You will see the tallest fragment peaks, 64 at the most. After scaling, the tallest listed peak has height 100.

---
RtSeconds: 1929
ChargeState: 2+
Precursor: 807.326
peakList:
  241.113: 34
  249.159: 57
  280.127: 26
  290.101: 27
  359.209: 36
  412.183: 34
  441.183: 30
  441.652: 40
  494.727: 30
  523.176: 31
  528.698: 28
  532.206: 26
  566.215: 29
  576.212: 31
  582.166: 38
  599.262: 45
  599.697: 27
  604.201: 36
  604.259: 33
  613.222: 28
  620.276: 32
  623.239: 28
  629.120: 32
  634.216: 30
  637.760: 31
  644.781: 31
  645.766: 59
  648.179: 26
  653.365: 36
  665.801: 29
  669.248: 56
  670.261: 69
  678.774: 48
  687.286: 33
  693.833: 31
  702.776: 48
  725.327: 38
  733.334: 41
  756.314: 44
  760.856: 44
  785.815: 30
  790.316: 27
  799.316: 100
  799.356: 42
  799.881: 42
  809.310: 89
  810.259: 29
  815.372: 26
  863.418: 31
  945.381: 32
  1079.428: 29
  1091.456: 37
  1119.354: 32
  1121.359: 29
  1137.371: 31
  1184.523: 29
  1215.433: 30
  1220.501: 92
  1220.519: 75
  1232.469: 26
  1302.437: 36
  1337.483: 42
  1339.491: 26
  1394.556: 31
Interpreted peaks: 523.176: y(4); 1137.371: y(8); 1337.483: y(10); 669.248: y(10)^2+; 1091.456: b(8); 1220.501: b(9); 1394.556: b(10); 634.216: y(5)-H2O; 1119.354: y(8)-H2O; 249.159: a(2)
Top hit: YILSC(+71.04)HC(+71.04)EEC(+71.04)NS, 0.90
PTMs: propionamide on C5, propionamide on C7 and propionamide on C10; Chemical formula: C65H100N18O24S3; Calculated mass: 1612.6320 Da; Explained intensity: 18%; Bonds covered: 5 of 11; Organism: Homo sapiens

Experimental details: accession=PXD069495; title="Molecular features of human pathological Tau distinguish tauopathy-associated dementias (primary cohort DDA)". The biological source of the sample is Homo sapiens. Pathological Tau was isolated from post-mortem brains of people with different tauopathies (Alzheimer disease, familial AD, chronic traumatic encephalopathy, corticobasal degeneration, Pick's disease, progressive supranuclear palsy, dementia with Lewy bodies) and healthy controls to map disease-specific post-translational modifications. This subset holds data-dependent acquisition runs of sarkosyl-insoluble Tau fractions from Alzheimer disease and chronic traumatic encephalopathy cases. Cortex homogenised, sarkosyl-insoluble fraction isolated by ultracentrifugation, FASP trypsin digestion with acrylamide alkylation, C18 desalting; nanoElute C18 90 min gradient on timsTOF Pro in DDA-PASEF mode. Proteins were subjected to digestion with trypsin. Instrument | timsTOF Pro.